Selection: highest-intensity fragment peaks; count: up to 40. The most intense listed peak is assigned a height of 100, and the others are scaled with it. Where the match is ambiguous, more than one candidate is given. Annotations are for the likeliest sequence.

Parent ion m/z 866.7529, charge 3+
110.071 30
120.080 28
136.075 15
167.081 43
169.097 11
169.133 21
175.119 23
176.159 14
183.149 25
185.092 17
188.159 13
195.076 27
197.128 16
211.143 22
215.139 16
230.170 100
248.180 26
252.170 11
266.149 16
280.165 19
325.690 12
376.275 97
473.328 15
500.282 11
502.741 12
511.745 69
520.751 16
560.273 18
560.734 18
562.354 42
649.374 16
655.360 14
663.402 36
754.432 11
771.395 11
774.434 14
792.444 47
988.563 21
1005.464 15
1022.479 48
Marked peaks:
ion	m/z
y1 +K[TMT6plex]	376.275
y2 +W	562.354
y3 +T	663.402
y4 +E	792.444
y6 +PV	988.563
b7²⁺	560.734
y4-H2O	774.434
b4-H3PO4	649.374
b7-H3PO4	1022.479
b7-H3PO4²⁺	511.745
b8-H3PO4²⁺	560.273
internal PV-CO	169.133
internal PL-CO	183.149
internal PV	197.128
internal PL	211.143
Imm-H	110.071
intact tag	230.170
Hits:
1. [TMT6plex]-HRGS[Phospho]EEDPLLS[Phospho]PVETWK[TMT6plex]: 99%
Mods: a TMT 6/10/11-plex tag on the N-terminus, phosphorylation on S4, phosphorylation on S11 and a TMT 6/10/11-plex tag on K17; Calculated mass: 2597.2334 Da; Mass error: +1.3 ppm; Order not fixed by the main ion series: H1-D7, P8-S11, P12-V13

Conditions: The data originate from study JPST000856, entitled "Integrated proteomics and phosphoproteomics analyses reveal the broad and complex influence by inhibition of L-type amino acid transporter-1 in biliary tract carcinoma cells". The specimen is from Homo sapiens. Proteins were digested with trypsin. Recorded on Q Exactive.